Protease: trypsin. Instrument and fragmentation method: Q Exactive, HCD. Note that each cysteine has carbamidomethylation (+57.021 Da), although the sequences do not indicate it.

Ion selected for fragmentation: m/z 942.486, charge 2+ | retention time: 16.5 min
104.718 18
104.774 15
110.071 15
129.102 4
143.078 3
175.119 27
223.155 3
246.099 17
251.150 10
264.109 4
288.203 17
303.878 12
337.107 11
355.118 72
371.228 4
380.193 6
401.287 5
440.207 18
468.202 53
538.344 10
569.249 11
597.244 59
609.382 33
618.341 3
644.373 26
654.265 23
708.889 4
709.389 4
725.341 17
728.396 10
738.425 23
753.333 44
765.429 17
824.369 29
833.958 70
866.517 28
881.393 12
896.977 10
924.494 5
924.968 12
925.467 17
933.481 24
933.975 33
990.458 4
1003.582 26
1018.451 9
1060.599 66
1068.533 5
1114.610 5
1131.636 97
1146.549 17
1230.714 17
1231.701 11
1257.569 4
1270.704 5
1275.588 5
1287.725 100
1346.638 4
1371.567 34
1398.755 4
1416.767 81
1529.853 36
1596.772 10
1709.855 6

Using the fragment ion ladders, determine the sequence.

The precursor is at m/z 942.486, its charge is 2+, and its neutral mass is 1882.957 Da.

y series, C-terminal residue first, counted from water plus a proton (19.018):
y1 175.119: +156.101 = R
y2 288.203: +113.084 = L/I
y3 401.287: +113.084 = L/I
y4 538.344: +137.057 = H
y5 609.382: +71.038 = A
y6 738.425: +129.043 = E
y7 866.517: +128.092 = K
y8 1003.582: +137.065 = H
y9 1060.599: +57.017 = G
y10 1131.636: +71.037 = A
y11 1230.714: +99.078 = V
y12 1287.725: +57.011 = G
y13 1416.767: +129.042 = E
y14 1529.853: +113.086 = L/I
Step from the last y ion to MH+: 354.11 = a stretch that the mass alone does not identify

Series: b; read from: N-terminus; start: a proton (1.007):
b ion 355.118: +354.111 = a stretch that the mass alone does not identify
b ion 468.202: +113.084 = L/I
b ion 597.244: +129.042 = E
b ion 654.265: +57.021 = G
b ion 753.333: +99.068 = V
b ion 824.369: +71.036 = A
b ion 881.393: +57.024 = G
b ion 1018.451: +137.058 = H
b ion 1146.549: +128.098 = K
b ion 1275.588: +129.039 = E
b ion 1596.772: +321.184 = a stretch that the mass alone does not identify
b ion 1709.855: +113.083 = L/I
Interval from the last b ion to the full peptide (MH+ less H2O): 156.10 = R

Sequence with mass gaps: [354.111 Da]LEGVAGHKEAHLLR. Mass does not tell L from I, so L stands for either.

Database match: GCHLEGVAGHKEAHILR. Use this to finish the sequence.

354.111: GC(+57.02)H, 354.111 by calculation
The peptide's calculated mass is 1882.958 Da.

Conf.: firm
Assigned peaks: 110.07 -> immonium H, 175.12 -> y1, 223.16 -> internal-HL-CO, 251.15 -> internal-HL, 288.20 -> y2, 337.11 -> b3-H2O, 355.12 -> b3, 380.19 -> internal-HLE, 401.29 -> y3, 440.21 -> a4, 468.20 -> b4, 538.34 -> y4, 569.25 -> a5, 597.24 -> b5, 609.38 -> y5, 644.37 -> y12++, 654.27 -> b6, 708.89 -> y13++, 709.39 -> y13++ isotope, 725.34 -> a7, 738.43 -> y6, 753.33 -> b7, 765.43 -> y14++, 824.37 -> b8, 833.96 -> y15++, 866.52 -> y7, 881.39 -> b9, 933.48 -> p-H2O++, 933.98 -> p-NH3++, 990.46 -> a10, 1003.58 -> y8, 1018.45 -> b10, 1060.60 -> y9, 1114.61 -> y10-NH3, 1131.64 -> y10, 1146.55 -> b11, 1230.71 -> y11, 1257.57 -> b12-H2O, 1270.70 -> y12-NH3, 1275.59 -> b12, 1287.73 -> y12, 1398.76 -> y13-H2O, 1416.77 -> y13, 1529.85 -> y14, 1596.77 -> b15, 1709.86 -> b16